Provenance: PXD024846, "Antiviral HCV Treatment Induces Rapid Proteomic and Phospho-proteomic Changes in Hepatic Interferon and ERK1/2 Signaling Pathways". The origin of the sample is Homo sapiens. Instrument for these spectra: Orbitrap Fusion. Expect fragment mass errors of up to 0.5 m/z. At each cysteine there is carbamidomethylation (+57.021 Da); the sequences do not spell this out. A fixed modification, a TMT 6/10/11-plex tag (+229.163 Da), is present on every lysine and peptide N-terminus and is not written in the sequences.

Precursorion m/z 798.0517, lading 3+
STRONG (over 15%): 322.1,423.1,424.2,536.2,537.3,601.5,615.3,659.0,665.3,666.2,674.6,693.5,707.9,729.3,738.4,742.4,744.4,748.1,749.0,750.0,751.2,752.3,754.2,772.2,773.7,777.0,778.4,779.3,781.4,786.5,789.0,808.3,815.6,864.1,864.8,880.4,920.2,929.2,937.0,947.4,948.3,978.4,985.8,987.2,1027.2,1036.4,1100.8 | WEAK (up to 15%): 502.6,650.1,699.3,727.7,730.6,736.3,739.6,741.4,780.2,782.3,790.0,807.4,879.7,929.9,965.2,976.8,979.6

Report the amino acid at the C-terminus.
R (arginine).

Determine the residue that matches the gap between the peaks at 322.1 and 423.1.
The difference is 101.0, which corresponds to threonine (T), residue mass 101.0.

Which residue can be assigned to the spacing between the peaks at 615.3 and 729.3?
A residue mass of 114.0, that of asparagine (N), matches the observed gap of 114.0.

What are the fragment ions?
* 322.1 = y2
* 423.1 = y3
* 536.2 = y4
* 665.3 = y5
* 778.4 = y6
* 978.4 = y8
* 615.3 = b4
* 729.3 = b5
* 947.4 = b7
* 707.9 = b11(2+)
* 864.8 = b14(2+)
* 929.2 = b15(2+)
* 985.8 = b16(2+)
* 1036.4 = b17(2+)
* 601.5 = b10-98(2+)
* 659.0 = b11-98(2+)
* 742.4 = b12-18(2+)
* 815.6 = b14-98(2+)
* 987.2 = b17-98(2+)
* 1027.2 = b17-18(2+)
* 424.2 = y3 M+1
* 666.2 = y5 M+1
* 779.3 = y6 M+1
* 979.6 = y8 M+1

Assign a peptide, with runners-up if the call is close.
LSGQNAM[Oxidation]GS[Phospho]QDSLLEITFR
Certainty: 0.95

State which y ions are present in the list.
y2, y3, y4, y5, y6 and y8.

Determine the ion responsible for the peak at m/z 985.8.
mz=985.8; ion=b16(2+); description=the first 16 residues (LSGQNAMGSQDSLLEI), charge 2+

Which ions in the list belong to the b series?
b4, b5, b7, b11, b14, b15, b16 and b17.

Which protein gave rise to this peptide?
Carboxyl-terminal PDZ ligand of neuronal nitric oxide synthase protein (NOS1AP, O75052), residues 363 to 381.